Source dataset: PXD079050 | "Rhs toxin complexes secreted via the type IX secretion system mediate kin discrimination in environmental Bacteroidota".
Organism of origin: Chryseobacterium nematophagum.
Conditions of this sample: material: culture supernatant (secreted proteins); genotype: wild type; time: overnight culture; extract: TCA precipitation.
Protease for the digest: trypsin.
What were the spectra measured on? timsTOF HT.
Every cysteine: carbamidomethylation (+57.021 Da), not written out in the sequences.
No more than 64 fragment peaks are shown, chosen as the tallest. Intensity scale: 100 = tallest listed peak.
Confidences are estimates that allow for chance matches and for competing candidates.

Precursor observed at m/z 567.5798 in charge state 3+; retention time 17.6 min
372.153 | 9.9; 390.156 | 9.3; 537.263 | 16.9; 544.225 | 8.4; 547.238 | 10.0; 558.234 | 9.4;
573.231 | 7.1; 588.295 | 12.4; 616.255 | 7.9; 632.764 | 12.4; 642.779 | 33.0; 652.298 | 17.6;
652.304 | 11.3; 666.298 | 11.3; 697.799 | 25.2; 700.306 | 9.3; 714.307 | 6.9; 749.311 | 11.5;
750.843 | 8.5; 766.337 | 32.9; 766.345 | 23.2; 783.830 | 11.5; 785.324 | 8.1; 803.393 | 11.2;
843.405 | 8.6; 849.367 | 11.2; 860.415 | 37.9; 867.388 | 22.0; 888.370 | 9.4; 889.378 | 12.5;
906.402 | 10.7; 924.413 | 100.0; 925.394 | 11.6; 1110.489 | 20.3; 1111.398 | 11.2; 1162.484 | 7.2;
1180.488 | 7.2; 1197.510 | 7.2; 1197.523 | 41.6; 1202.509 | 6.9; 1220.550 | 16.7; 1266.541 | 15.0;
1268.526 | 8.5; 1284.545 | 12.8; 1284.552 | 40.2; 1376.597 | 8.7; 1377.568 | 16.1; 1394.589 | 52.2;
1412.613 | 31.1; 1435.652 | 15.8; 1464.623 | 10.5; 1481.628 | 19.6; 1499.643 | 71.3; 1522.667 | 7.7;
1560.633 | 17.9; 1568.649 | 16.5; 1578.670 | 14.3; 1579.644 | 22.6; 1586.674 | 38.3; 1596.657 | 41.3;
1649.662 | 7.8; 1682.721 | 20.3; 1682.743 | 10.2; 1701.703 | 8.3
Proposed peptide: NSSQSSWGTNDDM(+15.99)KK
Estimated confidence: confident, 99%
Chemical formula: C67H105N21O29S
Theoretical neutral mass: 1699.7108 Da
Explained intensity: 61%
Cleavages seen: 10 of 14
Observed mass: 1699.718 Da
Residues whose order the peaks leave open: D11-K15
Assignments:
m/z 547.238: y9-NH3++
m/z 573.231: b6-H2O
m/z 588.295: y5-CH4SO
m/z 642.779: y11++
m/z 652.298: y5
m/z 697.799: y12-H2O++
m/z 749.311: y6-NH3
m/z 766.337: y6
m/z 785.324: y14-NH3++
m/z 803.393: y7-CH4SO
m/z 860.415: y8-CH4SO
m/z 867.388: y7
m/z 906.402: y8-H2O
m/z 924.413: y8
m/z 1110.489: y9
m/z 1180.488: y10-NH3
m/z 1197.523: y10
m/z 1220.550: y11-CH4SO
m/z 1266.541: y11-H2O
m/z 1284.552: y11
m/z 1394.589: y12-H2O
m/z 1412.613: y12
m/z 1435.652: y13-CH4SO
m/z 1481.628: y13-H2O
m/z 1499.643: y13
m/z 1522.667: y14-CH4SO
m/z 1586.674: y14